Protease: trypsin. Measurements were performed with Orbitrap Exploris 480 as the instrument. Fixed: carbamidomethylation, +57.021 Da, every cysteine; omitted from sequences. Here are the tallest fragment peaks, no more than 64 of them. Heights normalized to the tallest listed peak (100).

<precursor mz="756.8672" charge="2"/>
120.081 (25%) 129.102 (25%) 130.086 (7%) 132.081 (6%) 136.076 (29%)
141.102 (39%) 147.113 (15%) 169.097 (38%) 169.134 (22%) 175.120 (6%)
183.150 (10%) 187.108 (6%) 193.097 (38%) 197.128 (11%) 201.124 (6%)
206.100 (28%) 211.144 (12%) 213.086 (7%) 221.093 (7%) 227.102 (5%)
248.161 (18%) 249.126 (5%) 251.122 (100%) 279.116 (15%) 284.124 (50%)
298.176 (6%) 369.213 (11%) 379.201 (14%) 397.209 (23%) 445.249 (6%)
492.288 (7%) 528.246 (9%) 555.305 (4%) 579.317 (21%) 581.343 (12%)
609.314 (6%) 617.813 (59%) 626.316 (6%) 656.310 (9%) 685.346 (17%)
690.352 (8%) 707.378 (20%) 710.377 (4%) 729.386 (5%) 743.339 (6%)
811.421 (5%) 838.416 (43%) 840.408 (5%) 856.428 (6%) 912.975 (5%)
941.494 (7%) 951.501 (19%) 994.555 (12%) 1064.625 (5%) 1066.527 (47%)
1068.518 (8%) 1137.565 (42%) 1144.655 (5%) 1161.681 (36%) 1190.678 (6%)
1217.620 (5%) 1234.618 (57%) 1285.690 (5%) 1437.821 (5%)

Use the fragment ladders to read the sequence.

The precursor, m/z 756.8672 with charge state 2+, has neutral mass 1511.720 Da.

We read the y series from the C-terminus, starting from water plus a proton (19.018):
y1 147.113: +128.095 = K
y2 248.161: +101.048 = T
y3 379.201: +131.040 = M
y4 492.288: +113.087 = L/I
y5 579.317: +87.029 = S
y6 707.378: +128.061 = Q
y7 838.416: +131.038 = M
y8 951.501: +113.085 = L/I
y9 1066.527: +115.026 = D
y10 1137.565: +71.038 = A
y11 1234.618: +97.053 = P
Difference between MH+ and the last y ion: 278.11 = possibly D + Y, or F + M

Result: <278.11>PADLMQSLMTK, incomplete where a mass is shown. Any L could be I.

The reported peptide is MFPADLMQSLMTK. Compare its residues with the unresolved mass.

MF accounts for the 278.11 gap (calc. 278.109).
Calculated mass 1511.719 Da; observed 1511.720 Da.

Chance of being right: 0.99
Peak labels:
120.081 imm. F
129.102 y1-H2O
130.086 y1-NH3
141.102 internal PA-CO
147.113 y1
169.097 internal PA
201.124 internal SL
248.161 y2
251.122 a2
279.116 b2
284.124 internal PAD
379.201 y3
397.209 internal PADL
492.288 y4
528.246 internal PADLM
579.317 y5
617.813 y11 2+
656.310 internal PADLMQ
690.352 y6-NH3
707.378 y6
838.416 y7
951.501 y8
1066.527 y9
1137.565 y10
1234.618 y11